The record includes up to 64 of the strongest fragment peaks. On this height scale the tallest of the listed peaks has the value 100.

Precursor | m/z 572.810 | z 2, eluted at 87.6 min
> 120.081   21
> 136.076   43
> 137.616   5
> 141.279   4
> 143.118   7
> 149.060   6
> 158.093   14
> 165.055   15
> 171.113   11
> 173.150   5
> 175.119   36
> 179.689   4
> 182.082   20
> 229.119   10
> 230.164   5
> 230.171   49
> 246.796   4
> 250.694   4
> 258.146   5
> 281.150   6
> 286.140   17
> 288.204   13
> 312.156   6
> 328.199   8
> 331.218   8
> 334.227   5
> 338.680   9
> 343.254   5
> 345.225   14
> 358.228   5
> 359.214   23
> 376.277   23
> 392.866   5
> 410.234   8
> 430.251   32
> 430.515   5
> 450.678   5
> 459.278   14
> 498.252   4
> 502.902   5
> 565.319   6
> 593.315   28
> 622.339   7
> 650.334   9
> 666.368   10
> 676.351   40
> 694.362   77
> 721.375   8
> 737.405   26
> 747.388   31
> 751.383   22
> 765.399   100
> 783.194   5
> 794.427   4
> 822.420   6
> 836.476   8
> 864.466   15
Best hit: (+229.16)-EAYTAVVY
P(correct): 99%
PTMs: a TMT 6/10/11-plex tag on the N-terminus
Chemical formula: C51[13C]4H82N9[15N]O16
Calculated mass: 1143.6015 Da
Explained intensity: 61%
Source protein: Dedicator of cytokinesis protein 7 (Dock7, Q8R1A4)
Protein positions: 614-621
Protein's organism: Mus musculus
Order taken from the database: none
Fragment assignments: 136.076 -> Y immonium; 143.118 -> internal-AV-CO; 171.113 -> internal-AV; 182.082 -> y1; 230.171 -> tag ion; 281.150 -> y2; 331.218 -> a1; 359.214 -> b1; 430.251 -> b2; 565.319 -> a3; 593.315 -> b3; 666.368 -> a4; 676.351 -> b4-H2O; 694.362 -> b4; 737.405 -> a5; 747.388 -> b5-H2O; 765.399 -> b5; 836.476 -> a6; 864.466 -> b6

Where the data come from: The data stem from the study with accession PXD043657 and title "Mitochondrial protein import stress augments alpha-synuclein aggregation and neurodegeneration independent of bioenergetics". The sample originates from Mus musculus. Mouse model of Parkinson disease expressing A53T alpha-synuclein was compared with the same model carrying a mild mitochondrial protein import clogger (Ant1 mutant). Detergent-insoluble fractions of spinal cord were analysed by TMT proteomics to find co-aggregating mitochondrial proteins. Sample details: material: spinal cord, Triton X-100 insoluble fraction; extract: 0.5% Triton X-100 insoluble fraction. The peptides come from proteins digested with trypsin. MS instrument: Orbitrap Fusion Lumos.